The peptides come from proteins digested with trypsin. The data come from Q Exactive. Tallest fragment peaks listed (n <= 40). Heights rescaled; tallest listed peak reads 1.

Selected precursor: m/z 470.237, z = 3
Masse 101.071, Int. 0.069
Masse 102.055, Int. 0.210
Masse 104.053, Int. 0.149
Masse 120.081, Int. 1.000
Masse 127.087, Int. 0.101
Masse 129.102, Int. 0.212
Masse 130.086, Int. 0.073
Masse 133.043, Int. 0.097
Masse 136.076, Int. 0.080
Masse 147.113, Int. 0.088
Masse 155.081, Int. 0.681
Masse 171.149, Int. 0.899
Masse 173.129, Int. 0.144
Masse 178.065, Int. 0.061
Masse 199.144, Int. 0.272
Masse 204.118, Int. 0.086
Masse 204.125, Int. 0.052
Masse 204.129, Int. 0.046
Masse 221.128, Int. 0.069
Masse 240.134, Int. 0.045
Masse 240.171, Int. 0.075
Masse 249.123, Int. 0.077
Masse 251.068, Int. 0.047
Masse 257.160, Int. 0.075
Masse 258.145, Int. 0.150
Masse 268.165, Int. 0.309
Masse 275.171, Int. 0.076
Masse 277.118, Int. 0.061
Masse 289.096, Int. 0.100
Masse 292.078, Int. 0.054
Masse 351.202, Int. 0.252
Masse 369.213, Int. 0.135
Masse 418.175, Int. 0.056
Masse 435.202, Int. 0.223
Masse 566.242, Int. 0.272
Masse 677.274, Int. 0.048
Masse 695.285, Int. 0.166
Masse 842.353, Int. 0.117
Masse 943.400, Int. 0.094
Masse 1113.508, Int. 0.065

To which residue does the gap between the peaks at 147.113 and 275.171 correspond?
The gap amounts to 128.058; the matching residue is glutamine (Q) at residue mass 128.059.

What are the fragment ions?
147.113 -> y1, 275.171 -> y2, 435.202 -> y3, 566.242 -> y4, 695.285 -> y5, 842.353 -> y6, 943.400 -> y7, 1113.508 -> y9, 199.144 -> b2, 129.102 -> y1-H2O, 130.086 -> y1-NH3, 257.160 -> y2-H2O, 258.145 -> y2-NH3, 418.175 -> y3-NH3, 677.274 -> y5-H2O, 171.149 -> a2, 127.087 -> int(PG-CO), 155.081 -> int(PG), 221.128 -> int(TF-CO), 249.123 -> int(TF), 268.165 -> int(PGL), 277.118 -> int(FE), 289.096 -> int(C[Carbamidomethyl]Q), 292.078 -> int(MC[Carbamidomethyl]), 369.213 -> int(PGLT), 101.071 -> Imm-Q, 102.055 -> Imm-E, 104.053 -> Imm-M, 120.081 -> Imm-F, 133.043 -> Imm-C(cam)

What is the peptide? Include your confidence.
{"VVPGLTFEMC[Carbamidomethyl]QK": "99%"}

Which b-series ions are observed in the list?
b2.